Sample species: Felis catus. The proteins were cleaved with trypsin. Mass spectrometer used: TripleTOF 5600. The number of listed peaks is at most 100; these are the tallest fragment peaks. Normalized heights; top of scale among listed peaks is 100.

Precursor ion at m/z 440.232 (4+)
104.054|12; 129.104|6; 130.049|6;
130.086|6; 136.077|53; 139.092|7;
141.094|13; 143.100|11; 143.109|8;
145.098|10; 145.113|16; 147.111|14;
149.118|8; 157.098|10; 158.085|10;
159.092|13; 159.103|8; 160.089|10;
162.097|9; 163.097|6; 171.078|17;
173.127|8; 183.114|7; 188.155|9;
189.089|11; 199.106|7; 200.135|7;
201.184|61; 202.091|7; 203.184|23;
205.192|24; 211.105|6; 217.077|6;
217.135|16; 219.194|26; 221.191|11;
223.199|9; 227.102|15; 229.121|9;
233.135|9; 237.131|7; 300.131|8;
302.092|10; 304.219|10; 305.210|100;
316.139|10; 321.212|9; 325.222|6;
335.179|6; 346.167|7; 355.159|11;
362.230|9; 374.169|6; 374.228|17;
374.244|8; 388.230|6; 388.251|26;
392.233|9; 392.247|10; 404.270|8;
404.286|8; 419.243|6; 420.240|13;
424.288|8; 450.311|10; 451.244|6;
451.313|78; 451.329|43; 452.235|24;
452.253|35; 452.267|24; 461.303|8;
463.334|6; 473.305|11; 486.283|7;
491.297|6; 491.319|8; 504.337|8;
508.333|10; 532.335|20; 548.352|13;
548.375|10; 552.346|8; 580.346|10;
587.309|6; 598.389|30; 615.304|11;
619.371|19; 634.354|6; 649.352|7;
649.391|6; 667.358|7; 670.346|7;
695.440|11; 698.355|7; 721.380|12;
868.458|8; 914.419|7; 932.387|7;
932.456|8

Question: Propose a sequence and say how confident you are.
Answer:
1. [iTRAQ8plex]-M[Oxidation]YTSEMPFK[iTRAQ8plex] | 0.95

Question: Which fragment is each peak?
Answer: Imm-M at 104.05, Imm-Y at 136.08, y1 at 451.31, b1 at 452.25, a2 at 587.31, y2 at 598.39, b2 at 615.30, y3 at 695.44, b3-H2O at 698.36, b5-H2O at 914.42